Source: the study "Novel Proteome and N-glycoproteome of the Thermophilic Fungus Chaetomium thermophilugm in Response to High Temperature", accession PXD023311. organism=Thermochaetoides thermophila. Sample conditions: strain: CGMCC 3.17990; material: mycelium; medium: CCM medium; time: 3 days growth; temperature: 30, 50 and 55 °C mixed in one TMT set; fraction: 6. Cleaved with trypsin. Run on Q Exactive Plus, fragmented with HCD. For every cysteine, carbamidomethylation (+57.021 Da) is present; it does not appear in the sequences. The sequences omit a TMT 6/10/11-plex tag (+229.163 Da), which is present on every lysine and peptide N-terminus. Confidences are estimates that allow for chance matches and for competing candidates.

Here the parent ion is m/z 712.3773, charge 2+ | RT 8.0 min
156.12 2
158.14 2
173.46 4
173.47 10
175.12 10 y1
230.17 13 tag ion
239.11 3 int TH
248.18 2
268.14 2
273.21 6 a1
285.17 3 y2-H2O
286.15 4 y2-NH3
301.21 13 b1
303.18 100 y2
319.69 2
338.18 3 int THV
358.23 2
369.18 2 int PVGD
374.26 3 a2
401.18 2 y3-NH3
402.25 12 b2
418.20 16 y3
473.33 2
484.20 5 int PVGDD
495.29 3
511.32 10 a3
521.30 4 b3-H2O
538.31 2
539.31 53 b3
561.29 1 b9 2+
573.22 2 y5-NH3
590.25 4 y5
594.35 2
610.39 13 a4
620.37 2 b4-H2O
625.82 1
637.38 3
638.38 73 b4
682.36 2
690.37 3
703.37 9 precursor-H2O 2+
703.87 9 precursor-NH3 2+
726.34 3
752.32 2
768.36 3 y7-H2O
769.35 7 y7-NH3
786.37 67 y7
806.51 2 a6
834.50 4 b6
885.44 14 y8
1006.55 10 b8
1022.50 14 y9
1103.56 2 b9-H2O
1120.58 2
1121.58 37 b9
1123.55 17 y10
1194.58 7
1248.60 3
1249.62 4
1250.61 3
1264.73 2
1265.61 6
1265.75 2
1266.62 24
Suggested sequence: ATHVPVGDDQR - 99%
Modified residues: only the fixed ones; Calculated mass: 1422.7418 Da; Mass error: -1.3 ppm; Explained intensity: 84%; Bonds covered: 8 of 10; Organism: Chaetomium thermophilum; Neutral mass: 1422.740 Da